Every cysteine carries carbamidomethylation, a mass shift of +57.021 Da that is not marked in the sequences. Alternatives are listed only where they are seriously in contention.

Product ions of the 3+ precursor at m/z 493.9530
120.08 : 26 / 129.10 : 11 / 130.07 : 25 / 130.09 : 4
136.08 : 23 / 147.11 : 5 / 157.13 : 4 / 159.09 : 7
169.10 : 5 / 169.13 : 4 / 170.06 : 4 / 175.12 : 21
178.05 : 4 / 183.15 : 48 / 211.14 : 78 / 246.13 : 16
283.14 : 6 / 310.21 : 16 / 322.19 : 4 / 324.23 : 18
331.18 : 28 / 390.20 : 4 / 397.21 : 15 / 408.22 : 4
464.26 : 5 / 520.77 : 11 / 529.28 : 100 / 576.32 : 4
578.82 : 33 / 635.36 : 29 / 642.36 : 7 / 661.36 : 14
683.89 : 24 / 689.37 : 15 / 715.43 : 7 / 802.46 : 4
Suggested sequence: LPLVPALDGCLRR (confident, 99%)
Chemical formula: C65H114N20O17S
Mass error: -1.3 ppm
Matched intensity: 70%
Bond coverage: 6 of 12
Protein match: Sex hormone-binding globulin (SHBG, P04278)
Position in protein: 184-196
Protein's organism: Homo sapiens
Neutral mass: 1478.837 Da
Order not shown by the fragments: P5-D8, G9-R12
What each peak is: y1+ 175.12, y5+ 661.36, y5++ 331.18, y9++ 529.28, y10++ 578.82, y11++ 635.36, y12++ 683.89, b2+ 211.14, b3+ 324.23, y9-NH3++ 520.77, a2+ 183.15, PA internal 169.10, PLV internal 310.21, PALD internal 397.21

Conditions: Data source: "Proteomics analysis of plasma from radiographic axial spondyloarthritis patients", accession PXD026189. Organism(s): Homo sapiens. Conditions of this sample: material: depleted plasma; treatment: adalimumab; clinical group: axial spondyloarthritis, non-responder. Digestion enzyme: trypsin. Spectra from Q Exactive HF.